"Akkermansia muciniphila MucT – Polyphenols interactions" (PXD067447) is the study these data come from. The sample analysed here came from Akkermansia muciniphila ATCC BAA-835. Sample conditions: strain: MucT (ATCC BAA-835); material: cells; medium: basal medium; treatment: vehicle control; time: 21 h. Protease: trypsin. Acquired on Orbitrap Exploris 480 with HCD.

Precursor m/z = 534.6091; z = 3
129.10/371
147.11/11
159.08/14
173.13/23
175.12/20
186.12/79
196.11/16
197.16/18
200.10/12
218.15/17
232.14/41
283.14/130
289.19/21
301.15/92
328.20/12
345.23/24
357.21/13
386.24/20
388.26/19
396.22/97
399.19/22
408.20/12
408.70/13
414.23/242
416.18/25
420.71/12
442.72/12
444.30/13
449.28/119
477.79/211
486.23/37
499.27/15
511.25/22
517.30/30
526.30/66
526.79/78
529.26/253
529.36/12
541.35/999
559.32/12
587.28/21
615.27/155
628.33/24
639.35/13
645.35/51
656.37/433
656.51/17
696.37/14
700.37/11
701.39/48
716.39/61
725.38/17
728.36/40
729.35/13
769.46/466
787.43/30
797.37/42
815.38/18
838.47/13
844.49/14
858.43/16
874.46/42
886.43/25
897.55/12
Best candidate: REAEELSAAQEVAAK (prob. 90%)
Precursor mass error: -0.1 ppm | Matched intensity: 22% | Source protein: Large ribosomal subunit protein bL9 (rplI, B2URE5) | Position in protein: 60-74
Peak assignments: 129.10 is y1-H2O, 147.11 is y1, 218.15 is y2, 289.19 is y3, 388.26 is y4, 399.19 is b7-H2O++, 408.20 is b7++, 486.23 is b4, 517.30 is y5, 587.28 is a5, 615.27 is b5, 628.33 is y6-NH3, 645.35 is y6, 716.39 is y7, 728.36 is b6, 787.43 is y8, 797.37 is b7-H2O, 815.38 is b7, 858.43 is a8, 874.46 is y9, 886.43 is b8
Probably co-isolated: DGKLDPVIGR, charge 2, m/z 535.30; its peaks: 175.12 is y1, 232.14 is y2, 301.15 is b3, 345.23 is y3, 414.23 is b4, 444.30 is y4, 529.26 is b5, 541.35 is y5, 656.37 is y6, 725.38 is b7, 769.46 is y7, 838.47 is b8, 897.55 is y8